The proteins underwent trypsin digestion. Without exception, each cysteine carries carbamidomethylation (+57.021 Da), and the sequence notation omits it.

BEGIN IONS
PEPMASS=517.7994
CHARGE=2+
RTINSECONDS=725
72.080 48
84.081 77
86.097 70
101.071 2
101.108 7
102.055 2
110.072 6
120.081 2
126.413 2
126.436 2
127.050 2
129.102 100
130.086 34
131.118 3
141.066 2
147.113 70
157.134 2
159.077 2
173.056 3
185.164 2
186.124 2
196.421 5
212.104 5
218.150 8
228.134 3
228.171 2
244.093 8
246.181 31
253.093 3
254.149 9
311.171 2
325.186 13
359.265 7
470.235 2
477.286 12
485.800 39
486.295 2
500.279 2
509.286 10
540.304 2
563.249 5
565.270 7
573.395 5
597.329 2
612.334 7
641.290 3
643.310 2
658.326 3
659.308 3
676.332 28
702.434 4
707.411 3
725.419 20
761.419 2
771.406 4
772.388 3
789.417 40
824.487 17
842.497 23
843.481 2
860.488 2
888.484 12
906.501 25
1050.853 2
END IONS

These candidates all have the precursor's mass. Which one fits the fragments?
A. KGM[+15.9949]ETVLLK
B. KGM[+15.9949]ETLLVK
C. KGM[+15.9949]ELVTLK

Answer: B (KGM[+15.9949]ETLLVK). b and y ion matches: 7 for A, 11 for B and 6 for C.

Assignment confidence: 99%
Matched peaks: 72.080 imm V | 84.081 imm K-NH3 | 86.097 imm L/I | 101.108 a1 | 102.055 imm E | 129.102 y1-H2O | 130.086 y1-NH3 | 147.113 y1 | 186.124 b2 | 228.171 y2-H2O | 246.181 y2 | 359.265 y3 | 485.800 parent-CH4SO++ | 509.286 parent-NH3++ | 563.249 b5 | 573.395 y5 | 612.334 b6-CH4SO | 658.326 b6-H2O | 659.308 b6-NH3 | 676.332 b6 | 702.434 y6 | 725.419 b7-CH4SO | 761.419 a7 | 771.406 b7-H2O | 772.388 b7-NH3 | 789.417 b7 | 824.487 b8-CH4SO | 842.497 y8-CH4SO | 860.488 a8 | 888.484 b8 | 906.501 y8